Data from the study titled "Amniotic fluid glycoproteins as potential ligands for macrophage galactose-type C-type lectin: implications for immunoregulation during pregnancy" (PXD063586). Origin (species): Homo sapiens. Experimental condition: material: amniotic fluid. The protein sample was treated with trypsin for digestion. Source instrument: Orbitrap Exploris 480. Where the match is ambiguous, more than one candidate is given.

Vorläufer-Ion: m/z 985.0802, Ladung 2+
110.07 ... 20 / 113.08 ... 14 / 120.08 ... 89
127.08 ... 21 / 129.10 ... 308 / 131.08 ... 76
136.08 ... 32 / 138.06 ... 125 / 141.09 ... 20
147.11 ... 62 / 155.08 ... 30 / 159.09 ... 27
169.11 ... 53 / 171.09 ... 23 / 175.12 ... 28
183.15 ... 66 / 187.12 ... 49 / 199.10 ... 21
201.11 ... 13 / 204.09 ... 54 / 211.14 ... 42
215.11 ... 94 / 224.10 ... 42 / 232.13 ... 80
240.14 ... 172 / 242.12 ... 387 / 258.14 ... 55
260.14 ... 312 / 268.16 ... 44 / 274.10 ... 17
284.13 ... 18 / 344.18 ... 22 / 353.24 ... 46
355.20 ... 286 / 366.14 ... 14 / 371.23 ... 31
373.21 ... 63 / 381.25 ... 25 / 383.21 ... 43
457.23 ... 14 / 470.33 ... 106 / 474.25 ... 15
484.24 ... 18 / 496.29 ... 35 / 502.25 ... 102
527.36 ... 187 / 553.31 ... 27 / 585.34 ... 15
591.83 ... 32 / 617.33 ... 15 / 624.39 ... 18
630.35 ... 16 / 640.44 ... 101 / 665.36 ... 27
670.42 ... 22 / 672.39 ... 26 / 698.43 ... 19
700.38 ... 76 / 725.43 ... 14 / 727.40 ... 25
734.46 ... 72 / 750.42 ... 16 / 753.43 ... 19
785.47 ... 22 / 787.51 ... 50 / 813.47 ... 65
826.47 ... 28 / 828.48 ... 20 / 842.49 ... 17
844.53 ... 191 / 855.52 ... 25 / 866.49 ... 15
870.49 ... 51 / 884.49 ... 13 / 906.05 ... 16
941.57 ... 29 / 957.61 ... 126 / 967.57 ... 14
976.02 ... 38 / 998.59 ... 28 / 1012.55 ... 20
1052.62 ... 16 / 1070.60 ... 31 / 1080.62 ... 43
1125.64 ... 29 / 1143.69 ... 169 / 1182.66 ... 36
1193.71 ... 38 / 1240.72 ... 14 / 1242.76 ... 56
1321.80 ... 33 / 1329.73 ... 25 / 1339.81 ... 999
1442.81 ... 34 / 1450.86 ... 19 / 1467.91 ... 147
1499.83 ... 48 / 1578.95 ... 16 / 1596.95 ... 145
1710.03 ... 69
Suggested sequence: (+57.02)-TTIEKPVWLGFLGPIIK (70%)
Fragment assignments: {"Imm-F": 120.08, "y1-H2O": 129.10, "a1": 131.08, "y1": 147.11, "Imm-W": 159.09, "internal PI": 211.14, "a2": 232.13, "b2-H2O": 242.12, "internal TIE": 344.18, "b3-H2O": 355.20, "b3": 373.21, "internal LGPI": 381.25, "internal PVW": 383.21, "y4": 470.33, "a4": 474.25, "b4-H2O": 484.24, "b4": 502.25, "y5": 527.36, "internal PVWLG": 553.31, "b10++": 591.83, "b5": 630.35, "y6": 640.44, "b11++": 665.36, "y12++": 670.42, "internal PVWLGF": 700.38, "b6": 727.40, "y13++": 734.46, "b13++": 750.42, "y7": 787.51, "b7": 826.47, "y8": 844.53, "y15++": 855.52, "y16++": 906.05, "y9": 957.61, "b8": 1012.55, "b9": 1125.64, "y10": 1143.69, "b10": 1182.66, "y11": 1242.76, "b11": 1329.73, "y12": 1339.81, "b12": 1442.81, "y13": 1467.91, "b13": 1499.83, "y14-H2O": 1578.95, "y14": 1596.95, "y15": 1710.03}